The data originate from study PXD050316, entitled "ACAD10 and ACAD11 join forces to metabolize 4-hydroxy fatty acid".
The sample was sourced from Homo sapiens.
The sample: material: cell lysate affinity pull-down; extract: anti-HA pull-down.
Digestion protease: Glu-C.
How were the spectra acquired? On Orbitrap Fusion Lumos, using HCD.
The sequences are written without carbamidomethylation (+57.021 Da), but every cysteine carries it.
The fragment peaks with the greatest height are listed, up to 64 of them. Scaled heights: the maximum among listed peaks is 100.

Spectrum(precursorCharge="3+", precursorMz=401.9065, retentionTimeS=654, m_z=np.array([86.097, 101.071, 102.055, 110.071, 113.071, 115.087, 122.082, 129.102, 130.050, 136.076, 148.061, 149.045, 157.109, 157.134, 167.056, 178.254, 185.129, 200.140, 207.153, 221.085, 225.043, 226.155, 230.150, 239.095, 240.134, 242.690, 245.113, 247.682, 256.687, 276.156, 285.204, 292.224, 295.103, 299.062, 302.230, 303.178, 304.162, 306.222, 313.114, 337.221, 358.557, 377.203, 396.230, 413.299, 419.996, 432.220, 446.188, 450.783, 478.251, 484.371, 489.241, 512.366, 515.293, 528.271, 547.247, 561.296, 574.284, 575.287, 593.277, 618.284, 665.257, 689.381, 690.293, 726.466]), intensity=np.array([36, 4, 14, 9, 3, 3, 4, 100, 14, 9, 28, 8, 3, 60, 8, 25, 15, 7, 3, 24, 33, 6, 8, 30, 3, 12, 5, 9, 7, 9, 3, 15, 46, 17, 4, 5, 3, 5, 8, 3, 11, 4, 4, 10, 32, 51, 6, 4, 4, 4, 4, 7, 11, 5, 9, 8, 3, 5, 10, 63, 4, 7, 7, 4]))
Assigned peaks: 148.061 = y1 +E | 276.156 = y2 +K | 377.203 = y3 +T | 478.251 = y4 +T | 593.277 = y5 +D | 285.204 = b2 +RK | 413.299 = b3 +K | 207.153 = b3^2 | 512.366 = b4 +V | 256.687 = b4^2 | 306.222 = b5^2 +V | 726.466 = b6 +D | 130.050 = y1-H2O | 247.682 = b4-H2O^2 | 484.371 = a4 | 396.230 = prec-NH3^3 | 102.055 = immonium E
Best candidate: RKKVVDTTKE [0.90]
Elemental formula: C51H94N16O17 | Calculated monoisotopic mass: 1202.6983 Da | Precursor mass error: -0.5 ppm | Share of listed intensity explained: 16% | Bond coverage: 8 of 9 | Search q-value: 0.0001 | Organism: Homo sapiens | Observed mass: 1202.698 Da | Residues the ladder does not order: R1-K2